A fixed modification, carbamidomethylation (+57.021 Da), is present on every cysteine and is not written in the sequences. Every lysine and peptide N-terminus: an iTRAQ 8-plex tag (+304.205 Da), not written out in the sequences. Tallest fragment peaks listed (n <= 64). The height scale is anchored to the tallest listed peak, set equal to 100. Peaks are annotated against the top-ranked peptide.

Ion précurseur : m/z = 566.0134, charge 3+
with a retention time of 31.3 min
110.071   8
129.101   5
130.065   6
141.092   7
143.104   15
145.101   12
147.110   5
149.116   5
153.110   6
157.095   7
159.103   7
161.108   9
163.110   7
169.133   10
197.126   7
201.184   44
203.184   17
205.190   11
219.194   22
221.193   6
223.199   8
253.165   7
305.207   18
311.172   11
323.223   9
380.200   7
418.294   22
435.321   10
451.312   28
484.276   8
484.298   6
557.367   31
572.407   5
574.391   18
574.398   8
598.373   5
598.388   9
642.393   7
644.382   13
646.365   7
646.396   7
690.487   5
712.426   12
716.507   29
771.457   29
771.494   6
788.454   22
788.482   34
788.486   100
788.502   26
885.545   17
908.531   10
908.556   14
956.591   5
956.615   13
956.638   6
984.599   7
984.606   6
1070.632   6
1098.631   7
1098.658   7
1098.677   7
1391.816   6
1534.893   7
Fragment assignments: 311.17 is int PVN | 418.29 is b1 | 451.31 is y1 | 484.30 is b6-17^2 | 557.37 is b2-17 | 574.40 is b2 | 598.39 is y2 | 712.43 is y3 | 771.46 is b4-17 | 788.49 is b4 | 885.55 is b5 | 908.56 is y5 | 956.62 is a6 | 984.61 is b6 | 1098.66 is b7
Peptide call: LRVDPVNFK (confidence 99%)
Mods: only the fixed ones
Share of listed intensity explained: 37%
Bond coverage: 7 of 8
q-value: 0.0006
Measured neutral mass: 1695.018 Da

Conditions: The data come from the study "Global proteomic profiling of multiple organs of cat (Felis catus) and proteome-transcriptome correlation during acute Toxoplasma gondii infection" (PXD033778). Organism(s): Felis catus. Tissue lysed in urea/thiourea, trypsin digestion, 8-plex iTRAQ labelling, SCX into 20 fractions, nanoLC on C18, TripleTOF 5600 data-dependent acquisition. Conditions of this sample: time: 7 days post-infection. Cleavage enzyme: trypsin. The instrument used was TripleTOF 5600.